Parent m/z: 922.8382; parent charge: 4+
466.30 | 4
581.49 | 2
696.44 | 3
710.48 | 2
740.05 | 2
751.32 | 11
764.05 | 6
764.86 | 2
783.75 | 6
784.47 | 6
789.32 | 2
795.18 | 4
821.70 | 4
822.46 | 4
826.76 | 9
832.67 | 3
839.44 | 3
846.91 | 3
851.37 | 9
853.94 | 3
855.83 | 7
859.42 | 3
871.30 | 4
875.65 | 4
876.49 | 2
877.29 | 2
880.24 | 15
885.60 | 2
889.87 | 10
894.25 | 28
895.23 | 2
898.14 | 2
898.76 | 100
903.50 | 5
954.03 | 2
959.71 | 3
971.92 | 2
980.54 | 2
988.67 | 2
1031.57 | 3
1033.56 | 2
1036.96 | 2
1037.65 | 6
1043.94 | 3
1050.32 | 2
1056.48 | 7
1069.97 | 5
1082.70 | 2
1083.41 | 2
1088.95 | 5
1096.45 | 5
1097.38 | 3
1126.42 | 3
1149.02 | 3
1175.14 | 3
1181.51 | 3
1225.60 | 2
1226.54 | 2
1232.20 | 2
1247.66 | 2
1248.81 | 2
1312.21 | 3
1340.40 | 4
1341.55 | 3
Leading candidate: GDDHGPTDEGDEDFQS(+79.97)HQDNGEEEEEEDYRK 0.98
Monoisotopic mass: 3687.3303 Da; Neutral mass: 3687.324 Da
Annotated peaks: 466.30 y3 | 751.32 y18-H3PO4+++ | 795.18 b8 | 839.44 y6 | 889.87 y22-H3PO4+++ | 898.76 precursor-H3PO4++++ | 954.03 y15++ | 1096.45 b11 | 1175.14 y18++ | 1340.40 b13 | 1341.55 b13 iso1

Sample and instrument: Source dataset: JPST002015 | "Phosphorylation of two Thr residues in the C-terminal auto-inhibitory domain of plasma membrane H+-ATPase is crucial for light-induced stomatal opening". Taxonomy: Arabidopsis thaliana. Guard cell protoplasts stopped with TCA; urea lysis, reduction/alkylation, Lys-C/trypsin digestion, phosphopeptide enrichment by HAMMOC (lactic acid-modified titania); nanoLC-MS/MS on C18, LTQ-Orbitrap, DDA top-10. Sample details: material: guard cell protoplasts; extract: phosphopeptides (HAMMOC enrichment). The digestion used trypsin. MS used: LTQ Orbitrap. Fragments were measured at unit resolution, so match them within 0.5 m/z.